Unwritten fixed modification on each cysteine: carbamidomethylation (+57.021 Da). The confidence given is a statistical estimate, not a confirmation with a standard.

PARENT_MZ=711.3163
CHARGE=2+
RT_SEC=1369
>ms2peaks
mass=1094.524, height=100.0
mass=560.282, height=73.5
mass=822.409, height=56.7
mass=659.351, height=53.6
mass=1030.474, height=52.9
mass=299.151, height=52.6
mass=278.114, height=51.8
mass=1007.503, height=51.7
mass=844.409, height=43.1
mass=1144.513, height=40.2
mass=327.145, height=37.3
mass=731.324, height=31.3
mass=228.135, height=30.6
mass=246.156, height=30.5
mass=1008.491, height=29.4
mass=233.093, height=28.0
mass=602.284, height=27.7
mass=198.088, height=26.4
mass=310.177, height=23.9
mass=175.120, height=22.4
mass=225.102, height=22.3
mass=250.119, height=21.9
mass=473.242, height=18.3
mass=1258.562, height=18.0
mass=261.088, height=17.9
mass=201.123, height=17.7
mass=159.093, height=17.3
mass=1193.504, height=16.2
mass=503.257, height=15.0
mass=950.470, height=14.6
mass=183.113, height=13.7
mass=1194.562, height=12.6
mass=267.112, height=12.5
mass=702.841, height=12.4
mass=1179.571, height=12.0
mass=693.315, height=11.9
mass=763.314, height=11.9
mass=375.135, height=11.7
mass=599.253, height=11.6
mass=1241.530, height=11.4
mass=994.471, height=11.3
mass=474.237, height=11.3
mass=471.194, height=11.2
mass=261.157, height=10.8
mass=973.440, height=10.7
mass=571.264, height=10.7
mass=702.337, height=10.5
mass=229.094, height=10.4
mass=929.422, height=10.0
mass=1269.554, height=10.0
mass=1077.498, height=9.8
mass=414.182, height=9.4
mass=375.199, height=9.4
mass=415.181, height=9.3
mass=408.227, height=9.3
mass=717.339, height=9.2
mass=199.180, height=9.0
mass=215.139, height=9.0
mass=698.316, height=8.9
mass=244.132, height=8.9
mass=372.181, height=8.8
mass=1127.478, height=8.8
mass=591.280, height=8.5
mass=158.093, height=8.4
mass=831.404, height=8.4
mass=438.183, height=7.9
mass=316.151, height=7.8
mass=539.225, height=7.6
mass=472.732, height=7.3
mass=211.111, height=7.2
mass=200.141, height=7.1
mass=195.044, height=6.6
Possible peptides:
#1 YNNGELEEYYK: 99%
PTMs: none | Calculated mass: 1420.6147 Da | Precursor mass error: +2.4 ppm | Bonds covered: 8 of 10 | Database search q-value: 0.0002 | Observed mass: 1420.618 Da
Labelled peaks: 250.119 -> a2, 261.088 -> b2-NH3, 278.114 -> b2, 310.177 -> y2, 375.135 -> b3-NH3, 473.242 -> y3, 602.284 -> y4, 731.324 -> y5, 844.409 -> y6, 1030.474 -> y8, 1144.513 -> y9, 1241.530 -> y10-NH3, 1258.562 -> y10

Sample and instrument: Conditions of this sample: organism: Plasmodium falciparum; strain: NF54; extract: streptavidin pull-down of biotinylated proteins; method: nanoLC-MS/MS Orbitrap Exploris 480 DDA positive mode. The digestion used trypsin. Fragmentation was carried out by HCD.